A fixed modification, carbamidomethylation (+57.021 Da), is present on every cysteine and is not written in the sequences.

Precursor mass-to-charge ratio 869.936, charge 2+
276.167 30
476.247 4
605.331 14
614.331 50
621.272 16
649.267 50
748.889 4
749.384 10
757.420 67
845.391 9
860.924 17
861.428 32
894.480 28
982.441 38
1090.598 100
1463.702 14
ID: GGQGPDHPVHPAIAETR 90%
Calculated monoisotopic mass: 1737.8547 Da | Share of listed intensity explained: 98% | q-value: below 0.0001 | From protein: Ribosomal RNA large subunit methyltransferase I (rlmI, Q88CQ3) | Protein positions: 369-385 | Measured neutral mass: 1737.857 Da | Stretches of unproven order: G1-Q3, G4-D6, P8-V9, P11-I13, A14-E15, T16-R17
Fragment ions:
m/z 276.167: y2
m/z 476.247: y4
m/z 605.331: y11-H2O 2+
m/z 614.331: y11 2+
m/z 621.272: a7
m/z 649.267: b7
m/z 748.889: y14 2+
m/z 757.420: y7
m/z 845.391: b9
m/z 860.924: precursor-H2O 2+
m/z 861.428: precursor-NH3 2+
m/z 894.480: y8
m/z 982.441: b10
m/z 1090.598: y10
m/z 1463.702: b15

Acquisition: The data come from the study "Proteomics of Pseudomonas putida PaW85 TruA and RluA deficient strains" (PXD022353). The origin of the sample is Pseudomonas putida KT2440. Sample conditions: strain: PaW85 (KT2440 isogenic); material: whole cells; genotype: rluA deletion; medium: M9 glucose + casamino acids; time: mid-log phase. The sample was digested using trypsin. The measurements were made on LTQ Orbitrap XL.